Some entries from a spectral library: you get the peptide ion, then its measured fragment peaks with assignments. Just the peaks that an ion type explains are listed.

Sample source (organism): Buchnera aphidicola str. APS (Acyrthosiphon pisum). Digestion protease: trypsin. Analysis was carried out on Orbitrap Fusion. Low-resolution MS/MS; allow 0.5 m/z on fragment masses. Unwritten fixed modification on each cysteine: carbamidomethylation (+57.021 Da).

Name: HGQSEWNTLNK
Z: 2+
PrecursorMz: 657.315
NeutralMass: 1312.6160
peaks:
  261.1: 100  # y2
  129.1: 85  # y1-H2O
  195.1: 76  # b2
  1176.6: 66  # y10
  648.5: 55  # prec-H2O 2+
  839.4: 50  # b7
  539.2: 40  # b5
  1053.5: 38  # b9
  940.5: 36  # b8
  305.2: 35  # b3-H2O
  991.6: 35  # y8
  725.4: 31  # b6
  244.2: 29  # y2-NH3
  147.1: 29  # y1
  323.2: 26  # b3
  589.4: 24  # y5
  374.3: 23  # y3
  470.9: 22  # b8 2+
  1167.6: 22  # b10
  775.5: 20  # y6
Confidence: near certain

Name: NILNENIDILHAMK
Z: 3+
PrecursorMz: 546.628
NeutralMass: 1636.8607
peaks:
  200.1: 100  # a2
  228.1: 29  # b2 or b4 2+
  827.5: 29  # y7
  486.3: 17  # y4
  706.0: 17  # y12 2+
  1054.7: 15  # y9
  712.4: 14  # y6
  599.4: 13  # y5
  940.6: 11  # y8
  349.2: 11  # y3
  129.1: 10  # y1-H2O
  649.4: 8  # y11 2+
  828.6: 8  # y7 13C
  147.1: 8  # y1
  278.2: 7  # y2
  1183.7: 6  # y10
Confidence: near certain

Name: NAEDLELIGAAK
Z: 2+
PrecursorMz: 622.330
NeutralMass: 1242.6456
peaks:
  929.6: 100  # y9
  158.0: 94  # a2
  129.2: 91  # y1-H2O
  186.1: 86  # b2
  346.2: 82  # y4
  701.5: 70  # y7
  1058.7: 65  # y10
  459.3: 54  # y5
  572.5: 49  # y6
  814.6: 47  # y8
  147.1: 35  # y1
  298.2: 29  # b3-NH3
  1059.7: 27  # y10 13C
  930.6: 26  # y9 13C
  315.2: 26  # b3
  218.2: 23  # y2
  169.2: 22  # b2-NH3
Confidence: near certain

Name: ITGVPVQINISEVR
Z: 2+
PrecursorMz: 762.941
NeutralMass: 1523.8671
peaks:
  1154.7: 100  # y10
  1155.7: 27  # y10 13C
  254.2: 27  # b3-H2O
  343.2: 22  # a4
  958.6: 21  # y8
  578.0: 21  # y10 2+
  215.2: 18  # b2
  197.1: 17  # b2-H2O
  830.5: 14  # y7
  272.2: 11  # b3
  717.6: 11  # y6
  187.1: 8  # a2
  831.5: 8  # y7 13C
  470.9: 7  # y8-H2O 2+
  175.1: 7  # y1
  959.6: 7  # y8 13C
  905.6: 6  # b9-NH3
  371.3: 6  # b4
  1057.6: 5  # y9
Confidence: near certain

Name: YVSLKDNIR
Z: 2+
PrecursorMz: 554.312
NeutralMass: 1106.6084
peaks:
  845.6: 100  # y7
  235.1: 75  # a2
  645.5: 40  # y5
  423.2: 25  # y7 2+
  517.3: 24  # y4
  263.1: 19  # b2
  402.2: 18  # y3
  846.6: 17  # y7 13C
  758.5: 17  # y6
  472.8: 16  # y8 2+
  175.2: 12  # y1
  323.3: 10  # y5 2+
  944.7: 9  # y8
  350.2: 8  # b3
  828.5: 7  # y7-NH3
  905.6: 6  # a8
  332.3: 6  # b3-H2O
  646.4: 5  # y5 13C
Confidence: near certain

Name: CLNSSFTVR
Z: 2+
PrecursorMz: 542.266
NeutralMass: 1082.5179
peaks:
  810.5: 100  # y7
  246.1: 78  # a2
  696.5: 43  # y6
  609.4: 23  # y5
  811.4: 23  # y7 13C
  175.1: 20  # y1
  274.2: 20  # b2 or y2
  133.1: 17  # a1
  793.5: 15  # y7-NH3
  522.4: 15  # y4
  792.5: 12  # y7-H2O or b7-H2O
Confidence: near certain